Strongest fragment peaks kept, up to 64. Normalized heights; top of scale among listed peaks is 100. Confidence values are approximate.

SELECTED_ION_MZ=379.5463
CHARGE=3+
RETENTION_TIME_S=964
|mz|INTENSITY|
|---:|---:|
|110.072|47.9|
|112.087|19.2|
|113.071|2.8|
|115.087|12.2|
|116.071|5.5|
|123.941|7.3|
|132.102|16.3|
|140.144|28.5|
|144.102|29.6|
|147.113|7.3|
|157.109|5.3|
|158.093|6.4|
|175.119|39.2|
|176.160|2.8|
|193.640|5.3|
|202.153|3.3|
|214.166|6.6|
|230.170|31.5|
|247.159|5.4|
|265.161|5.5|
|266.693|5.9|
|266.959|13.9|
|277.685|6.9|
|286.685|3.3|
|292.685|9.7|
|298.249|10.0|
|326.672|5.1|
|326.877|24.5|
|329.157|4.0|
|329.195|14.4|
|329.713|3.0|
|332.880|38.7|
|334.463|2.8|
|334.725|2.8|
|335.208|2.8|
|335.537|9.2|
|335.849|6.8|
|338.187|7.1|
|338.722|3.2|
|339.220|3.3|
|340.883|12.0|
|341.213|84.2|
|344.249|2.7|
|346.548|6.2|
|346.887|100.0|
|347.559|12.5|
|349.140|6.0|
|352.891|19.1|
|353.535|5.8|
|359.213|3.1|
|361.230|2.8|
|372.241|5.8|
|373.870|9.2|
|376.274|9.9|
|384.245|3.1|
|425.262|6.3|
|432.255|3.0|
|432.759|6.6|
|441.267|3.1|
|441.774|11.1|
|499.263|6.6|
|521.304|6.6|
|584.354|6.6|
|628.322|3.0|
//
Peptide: [TMT6plex]-RS[Phospho]VRPGR (95%)
Mods: a TMT 6/10/11-plex tag on the N-terminus and phosphorylation on S2
Chemical formula: C41[13C]4H83N17[15N]O14P
Theoretical neutral mass: 1135.6178 Da
Intensity explained: 32%
Observed mass: 1135.617 Da
Residues whose order the peaks leave open: P5-G6
Peak annotations: {"precursor-98^3": 346.887, "y1": 175.119, "cleaved tag": 230.170, "imm(R-17)": 112.087, "y3": 329.195, "y5^2": 292.685, "precursor-17^3": 373.870, "b3-98^2": 277.685, "y5": 584.354, "y1-17": 158.093, "b1^2": 193.640, "y1-18": 157.109, "b3^2": 326.672}

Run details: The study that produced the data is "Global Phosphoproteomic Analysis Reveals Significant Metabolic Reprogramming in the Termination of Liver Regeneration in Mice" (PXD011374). Organism(s): Mus musculus. Liver lysed in 8 M urea, reduced, alkylated and trypsin-digested. Peptides TMT-labelled and pooled, fractionated by high-pH reverse-phase HPLC into 12 fractions, IMAC phosphopeptide enrichment, then LC-MS/MS on a Q Exactive Plus. Sample details: material: liver; extract: phosphopeptides (IMAC enrichment). The proteins underwent trypsin digestion. Fragmentation was carried out by HCD, with Q Exactive Plus as the instrument.